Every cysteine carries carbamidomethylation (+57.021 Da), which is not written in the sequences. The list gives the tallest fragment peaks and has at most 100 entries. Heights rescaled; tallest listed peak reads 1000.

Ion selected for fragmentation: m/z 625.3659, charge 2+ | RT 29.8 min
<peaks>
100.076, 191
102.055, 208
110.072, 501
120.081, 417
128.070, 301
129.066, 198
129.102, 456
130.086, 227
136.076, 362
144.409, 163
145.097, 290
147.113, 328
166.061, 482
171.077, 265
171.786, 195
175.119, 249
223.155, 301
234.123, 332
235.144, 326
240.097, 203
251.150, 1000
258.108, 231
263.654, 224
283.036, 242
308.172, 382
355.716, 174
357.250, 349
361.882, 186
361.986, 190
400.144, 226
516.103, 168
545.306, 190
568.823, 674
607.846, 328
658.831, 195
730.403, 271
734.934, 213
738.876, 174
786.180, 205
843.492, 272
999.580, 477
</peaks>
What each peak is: 147.113 (y1), 357.250 (y3), 730.403 (y7), 843.492 (y8), 999.580 (y10), 568.823 (y11^2+), 251.150 (b2), 308.172 (b3), 129.102 (y1-H2O), 130.086 (y1-NH3), 223.155 (a2), 110.072 (imm. H)
First choice: LHGVITGSQPIK - confident
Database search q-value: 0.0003
Protein match: Myosin, light chain kinase 5 (mylk5, A0A671XSJ6)
Location: 74-85

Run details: Organism(s): Sparus aurata. Sample details: material: liver; trial: overcrowding; time: 54 days. Protease for the digest: trypsin. Acquisition instrument: Q Exactive.